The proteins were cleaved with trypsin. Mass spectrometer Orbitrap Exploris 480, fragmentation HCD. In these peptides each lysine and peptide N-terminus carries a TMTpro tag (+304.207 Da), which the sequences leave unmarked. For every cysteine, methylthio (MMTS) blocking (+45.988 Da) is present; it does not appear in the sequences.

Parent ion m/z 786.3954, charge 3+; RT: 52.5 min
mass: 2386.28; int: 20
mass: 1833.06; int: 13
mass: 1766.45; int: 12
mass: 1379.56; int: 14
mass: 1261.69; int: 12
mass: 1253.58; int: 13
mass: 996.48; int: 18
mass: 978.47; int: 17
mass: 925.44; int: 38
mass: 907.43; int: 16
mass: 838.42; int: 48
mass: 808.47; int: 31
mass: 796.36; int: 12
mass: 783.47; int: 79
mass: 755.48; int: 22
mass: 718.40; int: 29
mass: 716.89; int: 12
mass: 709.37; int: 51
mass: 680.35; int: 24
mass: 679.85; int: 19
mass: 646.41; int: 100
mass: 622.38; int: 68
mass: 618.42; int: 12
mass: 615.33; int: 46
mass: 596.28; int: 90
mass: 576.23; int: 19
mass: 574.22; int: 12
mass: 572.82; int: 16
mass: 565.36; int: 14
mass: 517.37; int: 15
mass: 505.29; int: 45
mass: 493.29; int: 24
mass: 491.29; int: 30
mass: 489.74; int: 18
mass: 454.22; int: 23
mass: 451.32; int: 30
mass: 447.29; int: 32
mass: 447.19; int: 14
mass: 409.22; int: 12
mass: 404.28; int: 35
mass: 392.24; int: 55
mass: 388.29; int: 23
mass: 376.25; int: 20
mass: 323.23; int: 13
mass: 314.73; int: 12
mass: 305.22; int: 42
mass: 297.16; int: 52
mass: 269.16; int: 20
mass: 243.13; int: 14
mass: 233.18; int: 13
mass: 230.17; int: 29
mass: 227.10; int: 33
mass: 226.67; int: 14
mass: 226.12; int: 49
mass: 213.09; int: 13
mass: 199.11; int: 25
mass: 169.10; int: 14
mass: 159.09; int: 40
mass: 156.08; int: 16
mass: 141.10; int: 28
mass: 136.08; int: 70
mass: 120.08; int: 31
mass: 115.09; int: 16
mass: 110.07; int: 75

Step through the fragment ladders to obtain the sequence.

Neutral precursor mass: 2356.164 Da, from m/z 786.3954 at charge 3+.

y series, C-terminal end first, starting from the mass of water plus a proton (19.018):
y1 451.32: +432.30 = K(+304.21)
y2 565.36: +114.04 = N
y3 622.38: +57.02 = G
y4 808.47: +186.09 = W
Final y -> MH+: 1548.70 = an unread stretch

Series: b; read from: N-terminus; start: a proton (1.007):
b1 376.25: +375.24 = A with the terminal +304.21
b2 447.29: +71.04 = A
b3 596.28: +148.99 = C(+45.99)
b4 709.37: +113.09 = L/I
b5 838.42: +129.05 = E
b6 925.44: +87.02 = S
b7 996.48: +71.04 = A
b9 1253.58: +257.10 = a gap that could be A + W, or E + Q

Across the two ladders, b 1253.58 to the complement of y 808.47: 296.13 = an unread stretch

These singly charged ions give only part of the sequence: AACLESA{257.10}{296.13}WGNK. L = Leu or Ile.

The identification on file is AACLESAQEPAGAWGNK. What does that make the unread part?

The gap of 257.10 is QE, calculated 257.101.
The gap of 296.13 is PAGA, calculated 296.148.
The whole peptide comes to 2356.180 Da, against 2356.164 measured.

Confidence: 99%
Peak assignments: [(159.09, "immonium W"), (226.12, "internal PAG"), (297.16, "internal PAGA"), (305.22, "tag ion"), (376.25, "b1"), (447.29, "b2"), (451.32, "y1"), (565.36, "y2"), (596.28, "b3"), (622.38, "y3"), (709.37, "b4"), (716.89, "y11²⁺"), (808.47, "y4"), (838.42, "b5"), (907.43, "b6-H2O"), (925.44, "b6"), (978.47, "b7-H2O"), (996.48, "b7"), (1253.58, "b9")]